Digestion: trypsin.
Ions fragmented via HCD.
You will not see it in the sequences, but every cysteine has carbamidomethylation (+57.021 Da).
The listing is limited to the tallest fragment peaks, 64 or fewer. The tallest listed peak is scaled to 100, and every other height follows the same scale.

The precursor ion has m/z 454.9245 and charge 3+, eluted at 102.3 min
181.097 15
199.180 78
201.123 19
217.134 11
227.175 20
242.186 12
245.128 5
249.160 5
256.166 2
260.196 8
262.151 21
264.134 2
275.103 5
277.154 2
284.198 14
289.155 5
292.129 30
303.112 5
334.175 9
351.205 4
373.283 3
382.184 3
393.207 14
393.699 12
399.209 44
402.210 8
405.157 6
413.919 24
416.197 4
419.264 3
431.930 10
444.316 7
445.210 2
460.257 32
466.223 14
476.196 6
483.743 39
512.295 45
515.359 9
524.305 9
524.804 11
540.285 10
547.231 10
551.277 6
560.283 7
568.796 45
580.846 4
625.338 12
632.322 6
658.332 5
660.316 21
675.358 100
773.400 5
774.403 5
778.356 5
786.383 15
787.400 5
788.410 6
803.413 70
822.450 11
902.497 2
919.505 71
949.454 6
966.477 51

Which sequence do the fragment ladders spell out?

In neutral form, the 3+ precursor at m/z 454.9245 has a mass of 1361.752 Da.

The y series goes from the C-terminus, and its starting value is water plus a proton (19.018):
y2 262.151: +243.133 = a gap that fits D + K, or R + S (order open)
y3 399.209: +137.058 = H
y4 512.295: +113.086 = L/I
y5 675.358: +163.063 = Y
y6 803.413: +128.055 = Q
y7 966.477: +163.064 = Y
Mass difference, last y ion to MH+: 396.28 = an unread stretch

b ladder, starting at 1.007 for a proton, read from the N-terminus:
b2 227.175: +226.168 = a mass that would fit L/I + L/I
b3 284.198: +57.023 = G

The complement of y 966.477 lies 113.09 from b 284.198: L/I

Partial sequence: <226.168>GLYQYLH<243.133>. Any L could be I.

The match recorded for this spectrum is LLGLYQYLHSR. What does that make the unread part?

Gap 226.168 -> LL (226.168)
Gap 243.133 -> SR (243.133)
Peptide mass: 1361.746 Da (calculated).

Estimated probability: 99%
Labelled peaks:
a2: 199.180
b2: 227.175
y2-NH3: 245.128
int(LY-CO): 249.160
y2: 262.151
int(YQ-CO): 264.134
int(LY): 277.154
b3: 284.198
int(YQ): 292.129
int(GLY): 334.175
y3-NH3: 382.184
y6-H2O(2+): 393.207
y6-NH3(2+): 393.699
y3: 399.209
y6(2+): 402.210
y7(2+): 483.743
y4: 512.295
y8(2+): 540.285
y9-NH3(2+): 560.283
y9(2+): 568.796
y10(2+): 625.338
y5-NH3: 658.332
y5: 675.358
y6-NH3: 786.383
y6: 803.413
y7-NH3: 949.454
y7: 966.477